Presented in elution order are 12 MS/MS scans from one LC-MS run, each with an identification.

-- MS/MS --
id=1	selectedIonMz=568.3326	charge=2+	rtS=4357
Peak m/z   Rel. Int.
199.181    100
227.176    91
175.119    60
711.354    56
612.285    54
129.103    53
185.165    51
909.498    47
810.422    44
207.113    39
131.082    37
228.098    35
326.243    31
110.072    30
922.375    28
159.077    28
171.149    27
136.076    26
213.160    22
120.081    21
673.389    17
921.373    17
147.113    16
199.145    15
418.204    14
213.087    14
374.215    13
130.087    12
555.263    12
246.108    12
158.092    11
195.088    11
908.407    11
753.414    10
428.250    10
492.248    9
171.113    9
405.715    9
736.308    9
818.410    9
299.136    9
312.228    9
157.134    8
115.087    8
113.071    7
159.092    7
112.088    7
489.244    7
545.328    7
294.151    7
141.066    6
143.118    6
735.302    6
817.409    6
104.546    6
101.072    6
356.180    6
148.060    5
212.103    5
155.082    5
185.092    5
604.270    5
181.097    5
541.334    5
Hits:
1) IIVVVGHGADR	high
Cleavages seen: 7 of 10
Organism: Bordetella bronchiseptica
Neutral mass: 1134.651 Da
Assigned peaks:
ion	m/z
immonium H	110.072
immonium R-NH3	112.088
y1-NH3	158.092
internal VV-CO	171.149
y1	175.119
internal IV-CO	185.165
internal GH	195.088
internal VV	199.145
a2	199.181
internal IV	213.160
b2	227.176
internal IVV	312.228
b3	326.243
y7(2+)	356.180
y8(2+)	405.715
y4	418.204
y5	555.263
y6	612.285
y7	711.354
y8	810.422
y9	909.498

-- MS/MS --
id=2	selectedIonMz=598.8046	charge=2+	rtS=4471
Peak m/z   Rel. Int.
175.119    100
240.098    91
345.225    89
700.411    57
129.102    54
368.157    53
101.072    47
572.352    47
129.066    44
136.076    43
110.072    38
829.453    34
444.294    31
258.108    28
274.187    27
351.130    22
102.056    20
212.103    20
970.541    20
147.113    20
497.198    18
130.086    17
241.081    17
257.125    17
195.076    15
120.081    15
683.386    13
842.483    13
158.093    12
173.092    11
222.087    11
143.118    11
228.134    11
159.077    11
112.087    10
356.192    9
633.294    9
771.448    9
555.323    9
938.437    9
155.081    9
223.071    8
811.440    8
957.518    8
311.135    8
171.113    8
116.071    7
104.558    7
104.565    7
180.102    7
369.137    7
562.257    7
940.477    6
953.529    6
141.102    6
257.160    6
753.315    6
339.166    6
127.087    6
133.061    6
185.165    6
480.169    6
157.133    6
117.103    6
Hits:
1) [-17.0265]-QQQEQQVAVR	high
Cleavages seen: 8 of 9
Organism: Bordetella bronchiseptica
Neutral mass: 1195.595 Da
Assigned peaks:
ion	m/z
immonium Q	101.072
immonium E	102.056
immonium R-NH3	112.087
internal VA-CO	143.118
y1-NH3	158.093
internal VA	171.113
y1	175.119
a2	212.103
b2-H2O	222.087
b2-NH3	223.071
b2	240.098
internal QQ	257.125
y2-NH3	257.160
internal QE	258.108
y2	274.187
y3	345.225
b3-NH3	351.130
b3	368.157
y4	444.294
b4-NH3	480.169
b4	497.198
y5-NH3	555.323
y5	572.352
y6-NH3	683.386
y6	700.411
b6	753.315
y7-H2O	811.440
y7	829.453
y8-NH3	940.477
y8	957.518
Probably mixed in: VQQAAAALAQAR, charge 2, m/z 599.34; its peaks: b2 228.134, b3 356.192, y8 771.448, y9 842.483, y10 970.541

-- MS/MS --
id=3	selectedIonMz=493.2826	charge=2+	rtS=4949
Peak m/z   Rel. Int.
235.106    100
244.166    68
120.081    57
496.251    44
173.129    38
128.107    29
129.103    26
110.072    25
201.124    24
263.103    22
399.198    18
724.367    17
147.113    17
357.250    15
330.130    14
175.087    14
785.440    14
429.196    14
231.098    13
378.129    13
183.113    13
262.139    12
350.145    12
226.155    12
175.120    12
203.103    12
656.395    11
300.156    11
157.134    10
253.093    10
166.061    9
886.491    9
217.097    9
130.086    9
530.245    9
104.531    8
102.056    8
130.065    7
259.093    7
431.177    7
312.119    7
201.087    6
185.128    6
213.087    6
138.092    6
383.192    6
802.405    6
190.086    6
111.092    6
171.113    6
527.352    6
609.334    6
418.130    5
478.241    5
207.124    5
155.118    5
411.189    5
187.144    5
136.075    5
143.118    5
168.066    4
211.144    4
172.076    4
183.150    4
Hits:
1) VTEEAVLPK	high
Cleavages seen: 8 of 8
Organism: Bordetella bronchiseptica
Neutral mass: 984.551 Da
Assigned peaks:
ion	m/z
immonium E	102.056
y1-H2O	129.103
y1-NH3	130.086
y1	147.113
a2	173.129
b2-H2O	183.113
b2	201.124
y2-H2O	226.155
y2	244.166
internal EAV	300.156
internal EEA-H2O	312.119
internal EEA	330.130
y3	357.250
internal EEAV	429.196
internal TEEA	431.177
y5	527.352
b5	530.245
y6	656.395
y7	785.440
y8	886.491
Probably mixed in: DFDLPHDK, charge 2, m/z 493.73; its peaks: y2 262.139, b2 263.103, b3 378.129, y3 399.198, y4 496.251, y5 609.334, y6 724.367

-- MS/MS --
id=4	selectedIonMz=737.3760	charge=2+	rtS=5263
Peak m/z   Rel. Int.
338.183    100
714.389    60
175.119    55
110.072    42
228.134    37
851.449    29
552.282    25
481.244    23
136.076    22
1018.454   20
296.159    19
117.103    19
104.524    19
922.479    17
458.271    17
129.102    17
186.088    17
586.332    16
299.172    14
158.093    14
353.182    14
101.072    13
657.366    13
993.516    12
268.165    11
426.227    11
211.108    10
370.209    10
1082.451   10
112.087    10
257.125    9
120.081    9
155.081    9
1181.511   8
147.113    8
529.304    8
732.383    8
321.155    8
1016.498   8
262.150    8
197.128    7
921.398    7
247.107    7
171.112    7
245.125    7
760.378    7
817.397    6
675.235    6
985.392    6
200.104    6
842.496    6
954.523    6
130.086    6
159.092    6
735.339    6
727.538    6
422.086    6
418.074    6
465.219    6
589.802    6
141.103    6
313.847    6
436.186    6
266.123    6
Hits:
1) [-17.0265]-QAIGQAAHGAGAPVSR	fairly high
Cleavages seen: 12 of 15
Organism: Bordetella bronchiseptica
Neutral mass: 1472.737 Da
Assigned peaks:
ion	m/z
immonium Q	101.072
immonium H	110.072
immonium R-NH3	112.087
a2	155.081
y1-NH3	158.093
internal IG	171.112
y1	175.119
internal GQ	186.088
internal PV	197.128
internal QA	200.104
y2-NH3	245.125
internal GQA	257.125
y2	262.150
internal AHG	266.123
a3	268.165
b3	296.159
internal IGQ	299.172
b4	353.182
internal AIGQ	370.209
y9(2+)	426.227
y4	458.271
b5	481.244
y5	529.304
b6	552.282
y6	586.332
y13(2+)	589.802
y7	657.366
y8	714.389
a8	732.383
b8	760.378
b9	817.397
y9	851.449
y10	922.479
y11	993.516
b12	1016.498

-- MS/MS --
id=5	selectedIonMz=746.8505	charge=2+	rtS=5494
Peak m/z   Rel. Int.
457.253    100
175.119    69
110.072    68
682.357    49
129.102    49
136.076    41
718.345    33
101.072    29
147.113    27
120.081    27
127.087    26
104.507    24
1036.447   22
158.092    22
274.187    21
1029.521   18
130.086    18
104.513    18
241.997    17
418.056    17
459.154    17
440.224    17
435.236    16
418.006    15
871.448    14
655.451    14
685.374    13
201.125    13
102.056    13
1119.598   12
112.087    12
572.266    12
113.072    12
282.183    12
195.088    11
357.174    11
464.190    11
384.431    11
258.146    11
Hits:
1) GPDGHGTWIDPQGR	fairly high
Cleavages seen: 6 of 13
Organism: Bordetella bronchiseptica
Neutral mass: 1491.686 Da
Assigned peaks:
ion	m/z
immonium Q	101.072
immonium H	110.072
immonium R-NH3	112.087
a2	127.087
y1-NH3	158.092
y1	175.119
internal GH	195.088
y4-NH3	440.224
y4	457.253
b5	464.190
y6	685.374
y13(2+)	718.345
y7	871.448
y9	1029.521
b10	1036.447

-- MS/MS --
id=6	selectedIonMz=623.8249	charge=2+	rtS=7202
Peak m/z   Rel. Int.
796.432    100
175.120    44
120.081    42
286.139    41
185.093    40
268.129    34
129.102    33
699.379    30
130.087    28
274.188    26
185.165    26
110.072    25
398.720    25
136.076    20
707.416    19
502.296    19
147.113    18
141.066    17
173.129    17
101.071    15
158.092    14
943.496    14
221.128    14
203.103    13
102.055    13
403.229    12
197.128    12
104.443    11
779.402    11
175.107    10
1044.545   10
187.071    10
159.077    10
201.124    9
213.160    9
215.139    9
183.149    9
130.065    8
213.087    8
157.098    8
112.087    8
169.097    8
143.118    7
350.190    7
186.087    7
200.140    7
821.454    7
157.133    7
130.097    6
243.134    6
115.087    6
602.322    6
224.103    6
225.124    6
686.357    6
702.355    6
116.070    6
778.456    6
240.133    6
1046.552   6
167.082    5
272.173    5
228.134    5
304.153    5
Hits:
1) TTTFPPLNAER	high
Cleavages seen: 7 of 10
Organism: Bordetella bronchiseptica
Neutral mass: 1245.635 Da
Assigned peaks:
ion	m/z
immonium E	102.055
immonium R-NH3	112.087
immonium F	120.081
y1-NH3	158.092
a2	175.107
y1	175.120
b2-H2O	185.093
internal NA	186.087
internal LN-CO	200.140
b2	203.103
internal LN	228.134
b3-H2O	286.139
b3	304.153
y6(2+)	350.190
y7(2+)	398.720
y5	602.322
y6	699.379
y7-NH3	779.402
y7	796.432
b9	943.496
y9	1044.545

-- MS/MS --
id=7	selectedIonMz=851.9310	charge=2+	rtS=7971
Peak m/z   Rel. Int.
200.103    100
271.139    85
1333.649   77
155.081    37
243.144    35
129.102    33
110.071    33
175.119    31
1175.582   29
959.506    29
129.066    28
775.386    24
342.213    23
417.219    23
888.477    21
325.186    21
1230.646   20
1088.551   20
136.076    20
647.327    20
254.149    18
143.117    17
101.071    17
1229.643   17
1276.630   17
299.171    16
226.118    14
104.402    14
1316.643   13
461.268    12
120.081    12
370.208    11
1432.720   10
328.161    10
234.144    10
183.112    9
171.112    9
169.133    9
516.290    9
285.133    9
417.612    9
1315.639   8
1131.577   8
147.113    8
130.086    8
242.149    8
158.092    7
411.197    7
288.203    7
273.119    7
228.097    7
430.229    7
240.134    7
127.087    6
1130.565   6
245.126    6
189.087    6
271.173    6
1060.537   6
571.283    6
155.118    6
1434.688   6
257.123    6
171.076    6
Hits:
1) AGAAVGTSEAIQMVNQR	high
Cleavages seen: 14 of 16
Organism: Bordetella bronchiseptica
Neutral mass: 1701.847 Da
Assigned peaks:
ion	m/z
a2	101.071
b2	129.066
internal AV-CO	143.117
y1-NH3	158.092
internal TS-H2O	171.076
internal AV	171.112
y1	175.119
internal TS	189.087
b3	200.103
internal IQ	242.149
a4	243.144
b4	271.139
internal GAAV	299.171
a5	342.213
b5	370.208
y3	417.219
y4	516.290
y5	647.327
y6	775.386
y7	888.477
y8	959.506
y9	1088.551
y10	1175.582
y11	1276.630
y12-H2O	1315.639
y12-H2O iso1	1316.643
y12	1333.649
y13	1432.720

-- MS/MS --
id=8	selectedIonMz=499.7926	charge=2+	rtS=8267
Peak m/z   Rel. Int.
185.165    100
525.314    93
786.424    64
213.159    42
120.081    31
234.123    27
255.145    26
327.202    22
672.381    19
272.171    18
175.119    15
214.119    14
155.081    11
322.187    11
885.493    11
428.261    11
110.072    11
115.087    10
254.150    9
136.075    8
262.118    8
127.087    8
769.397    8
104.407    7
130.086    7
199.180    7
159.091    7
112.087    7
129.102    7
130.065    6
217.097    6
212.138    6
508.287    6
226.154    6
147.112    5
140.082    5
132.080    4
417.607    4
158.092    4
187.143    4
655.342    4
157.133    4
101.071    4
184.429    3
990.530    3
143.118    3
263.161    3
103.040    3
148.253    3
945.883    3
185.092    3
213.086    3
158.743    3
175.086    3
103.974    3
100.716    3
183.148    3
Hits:
1) IVNFPGVPR	high
Cleavages seen: 7 of 8
Organism: Bordetella bronchiseptica
Neutral mass: 997.571 Da
Assigned peaks:
ion	m/z
immonium R-NH3	112.087
immonium F	120.081
internal PG-CO	127.087
internal PG	155.081
y1-NH3	158.092
y1	175.119
a2	185.165
b2	213.159
internal VN	214.119
internal NF-CO	234.123
internal PGV	254.150
y2-NH3	255.145
internal NF	262.118
y5(2+)	263.161
y2	272.171
b3	327.202
y4	428.261
y5-NH3	508.287
y5	525.314
y6	672.381
y7-NH3	769.397
y7	786.424
y8	885.493

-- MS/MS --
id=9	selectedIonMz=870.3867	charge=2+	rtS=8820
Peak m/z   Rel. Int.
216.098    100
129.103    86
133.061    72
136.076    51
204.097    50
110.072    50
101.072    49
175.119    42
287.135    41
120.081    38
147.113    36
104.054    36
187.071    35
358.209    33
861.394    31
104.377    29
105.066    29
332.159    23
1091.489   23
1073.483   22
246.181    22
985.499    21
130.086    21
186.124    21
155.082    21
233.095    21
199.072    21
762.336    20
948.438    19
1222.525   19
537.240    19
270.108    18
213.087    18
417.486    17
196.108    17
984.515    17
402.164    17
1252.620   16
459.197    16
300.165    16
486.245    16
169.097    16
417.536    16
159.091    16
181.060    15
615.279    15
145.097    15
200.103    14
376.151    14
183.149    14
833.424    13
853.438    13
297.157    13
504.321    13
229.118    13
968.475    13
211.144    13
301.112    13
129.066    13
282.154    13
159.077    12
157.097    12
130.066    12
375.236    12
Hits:
1) NGKWEM[+15.9949]VETMVSQAN	high
Cleavages seen: 10 of 14
Organism: Bordetella bronchiseptica
Neutral mass: 1738.759 Da
Assigned peaks:
ion	m/z
immonium Q	101.072
immonium M	104.054
y1	133.061
immonium W	159.091
y2-NH3	187.071
y2	204.097
b3-H2O	282.154
internal SQA	287.135
b3	300.165
y3	332.159
internal EM[+15.9949]V	376.151
y4-NH3	402.164
b4	486.245
b9-H2O(2+)	537.240
b5	615.279
b6	762.336
b7	861.394
b9-H2O	1073.483
b9	1091.489
b10	1222.525
Probably mixed in: EGNVSFHDYSLDLSR, charge 2, m/z 869.90; its peaks: y1 175.119, b3 301.112, y3 375.236, y7 853.438, y8 968.475

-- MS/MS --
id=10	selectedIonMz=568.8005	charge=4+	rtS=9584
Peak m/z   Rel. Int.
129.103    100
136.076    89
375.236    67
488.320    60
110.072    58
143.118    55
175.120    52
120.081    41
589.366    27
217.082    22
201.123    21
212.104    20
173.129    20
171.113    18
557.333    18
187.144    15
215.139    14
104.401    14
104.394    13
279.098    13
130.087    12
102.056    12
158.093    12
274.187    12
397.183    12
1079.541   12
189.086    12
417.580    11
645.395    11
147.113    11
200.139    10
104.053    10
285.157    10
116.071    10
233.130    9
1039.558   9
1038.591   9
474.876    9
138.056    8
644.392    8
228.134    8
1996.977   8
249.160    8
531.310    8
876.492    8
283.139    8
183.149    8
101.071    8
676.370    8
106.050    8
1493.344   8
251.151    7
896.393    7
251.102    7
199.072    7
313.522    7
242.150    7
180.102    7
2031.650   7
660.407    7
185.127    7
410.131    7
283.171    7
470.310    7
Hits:
1) KVSELYDMIHPNANATLTVR	fairly high
Cleavages seen: 8 of 19
Organism: Bordetella bronchiseptica
Neutral mass: 2271.173 Da
Assigned peaks:
ion	m/z
immonium E	102.056
immonium M	104.053
immonium H	110.072
immonium Y	136.076
y1-NH3	158.093
y1	175.120
y2	274.187
internal PNA	283.139
y3	375.236
internal PNAN	397.183
y4-H2O	470.310
y4	488.320
b5	557.333
y5	589.366
y6	660.407
y10-NH3	1039.558
b9	1079.541

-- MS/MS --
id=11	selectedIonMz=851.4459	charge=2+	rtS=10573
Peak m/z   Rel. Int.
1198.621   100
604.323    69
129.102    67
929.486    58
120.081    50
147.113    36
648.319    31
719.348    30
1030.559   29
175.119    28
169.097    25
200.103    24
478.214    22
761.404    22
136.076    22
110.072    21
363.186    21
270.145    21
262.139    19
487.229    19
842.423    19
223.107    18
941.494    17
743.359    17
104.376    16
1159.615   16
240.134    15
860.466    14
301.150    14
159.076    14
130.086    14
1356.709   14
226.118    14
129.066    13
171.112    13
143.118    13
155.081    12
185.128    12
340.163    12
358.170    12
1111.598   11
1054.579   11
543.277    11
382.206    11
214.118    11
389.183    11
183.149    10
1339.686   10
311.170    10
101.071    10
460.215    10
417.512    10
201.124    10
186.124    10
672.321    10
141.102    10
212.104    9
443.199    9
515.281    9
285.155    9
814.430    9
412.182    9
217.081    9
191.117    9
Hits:
1) KGDELEAVVLGIDTDK	high
Cleavages seen: 13 of 15
Organism: Bordetella bronchiseptica
Neutral mass: 1700.877 Da
Assigned peaks:
ion	m/z
y1-H2O	129.102
y1-NH3	130.086
y1	147.113
b2-NH3	169.097
b2	186.124
y2	262.139
b3	301.150
y3	363.186
b4-H2O	412.182
y4	478.214
a5	515.281
b5	543.277
y6	648.319
b6	672.321
b7	743.359
y7	761.404
a8	814.430
b8	842.423
y8	860.466
b9	941.494
b10	1054.579
b11	1111.598
y11	1159.615
Probably mixed in: GAAFGTPATPIDGLC[+57.0215]VR, charge 2, m/z 851.93; its peaks: b2 129.066, y1 175.119, b3 200.103, y5 604.323, y6 719.348, y8 929.486, y11 1198.621

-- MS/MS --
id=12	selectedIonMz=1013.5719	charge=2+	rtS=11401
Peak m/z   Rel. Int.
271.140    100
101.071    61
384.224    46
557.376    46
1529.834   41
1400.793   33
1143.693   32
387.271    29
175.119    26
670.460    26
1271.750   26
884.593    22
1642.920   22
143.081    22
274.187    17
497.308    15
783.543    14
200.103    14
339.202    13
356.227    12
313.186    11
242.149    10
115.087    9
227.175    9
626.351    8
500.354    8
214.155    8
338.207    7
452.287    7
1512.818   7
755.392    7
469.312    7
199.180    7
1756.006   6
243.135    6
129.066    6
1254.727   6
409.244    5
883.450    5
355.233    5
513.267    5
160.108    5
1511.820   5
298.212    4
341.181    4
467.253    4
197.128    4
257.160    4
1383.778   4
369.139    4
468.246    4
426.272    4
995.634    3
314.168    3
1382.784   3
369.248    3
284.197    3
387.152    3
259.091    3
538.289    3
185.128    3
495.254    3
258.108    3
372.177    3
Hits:
1) AAQLLEEQMQTLLGLIVR	high
Cleavages seen: 15 of 17
Organism: Bordetella bronchiseptica
Neutral mass: 2025.129 Da
Assigned peaks:
ion	m/z
immonium Q	101.071
a2	115.087
b2	143.081
y1	175.119
internal LL-CO	199.180
internal AQ	200.103
internal QL-CO	214.155
internal LL	227.175
internal QL	242.149
internal LE	243.135
y2-NH3	257.160
internal EQ	258.108
internal EE	259.091
b3	271.140
y2	274.187
internal LLG	284.197
internal AQL	313.186
internal QLL	355.233
a4	356.227
internal EEQ-H2O	369.139
internal LEE	372.177
b4	384.224
internal EEQ	387.152
y3	387.271
internal AQLL	426.272
a5	469.312
b5	497.308
y4	500.354
y5	557.376
b6	626.351
y6	670.460
b7	755.392
y7	783.543
b8	883.450
y8	884.593
y10	1143.693
y11-NH3	1254.727
y11	1271.750
y12-H2O	1382.784
y12-H2O iso1	1383.778
y12	1400.793
y13-H2O	1511.820
y13-NH3	1512.818
y13	1529.834
y14	1642.920
y15	1756.006

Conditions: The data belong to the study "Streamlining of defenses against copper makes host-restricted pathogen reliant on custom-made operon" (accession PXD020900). organism=Bordetella bronchiseptica. Sample conditions: material: cells; medium: Stainer-Scholte medium. The peptides result from digestion with trypsin. The peptides were measured on Q Exactive.